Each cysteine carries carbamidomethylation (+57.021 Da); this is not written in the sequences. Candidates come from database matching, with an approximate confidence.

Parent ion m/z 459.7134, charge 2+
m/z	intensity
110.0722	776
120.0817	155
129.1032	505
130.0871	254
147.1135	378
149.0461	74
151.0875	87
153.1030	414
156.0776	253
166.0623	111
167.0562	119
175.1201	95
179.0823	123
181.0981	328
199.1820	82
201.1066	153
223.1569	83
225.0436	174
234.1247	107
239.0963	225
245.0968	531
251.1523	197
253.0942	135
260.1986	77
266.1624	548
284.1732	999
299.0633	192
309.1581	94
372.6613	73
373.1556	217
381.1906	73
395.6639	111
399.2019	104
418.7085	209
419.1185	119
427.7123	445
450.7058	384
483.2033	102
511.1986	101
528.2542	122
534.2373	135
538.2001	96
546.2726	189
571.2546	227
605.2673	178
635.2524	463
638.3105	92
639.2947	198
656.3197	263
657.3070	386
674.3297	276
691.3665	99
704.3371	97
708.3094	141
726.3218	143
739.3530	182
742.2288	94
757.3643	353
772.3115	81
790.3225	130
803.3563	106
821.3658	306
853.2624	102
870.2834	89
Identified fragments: 147.1135 -> y1 +K | 284.1732 -> y2 +H | 399.2019 -> y3 +D | 546.2726 -> y4 +F | 674.3297 -> y5 +Q | 821.3658 -> y6 +M[+15.9949] | 245.0968 -> b2 +PM[+15.9949] | 373.1556 -> b3 +Q | 635.2524 -> b5 +FD | 772.3115 -> b6 +H | 129.1032 -> y1-H2O | 130.0871 -> y1-NH3 | 266.1624 -> y2-H2O | 381.1906 -> y3-H2O | 528.2542 -> y4-H2O | 656.3197 -> y5-H2O | 657.3070 -> y5-NH3 | 757.3643 -> y6-CH4SO | 803.3563 -> y6-H2O | 181.0981 -> b2-CH4SO | 309.1581 -> b3-CH4SO | 571.2546 -> b5-CH4SO | 708.3094 -> b6-CH4SO | 427.7123 -> p-CH4SO²⁺ | 450.7058 -> p-H2O²⁺ | 253.0942 -> internal DH | 538.2001 -> internal M[+15.9949]QFD | 110.0722 -> imm(H) | 120.0817 -> imm(F)
Proposed sequence: PM[+15.9949]QFDHK [99%]
Mods: oxidation on M2
Monoisotopic mass: 917.4065 Da
Protein match: Mediator of RNA polymerase II transcription subunit 7 (MED7, O43513)
Position in protein: 69-75
Precursor neutral mass: 917.412 Da
Residues whose order the peaks leave open: none

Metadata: The sample was taken from Homo sapiens. Precursor fragmentation: HCD.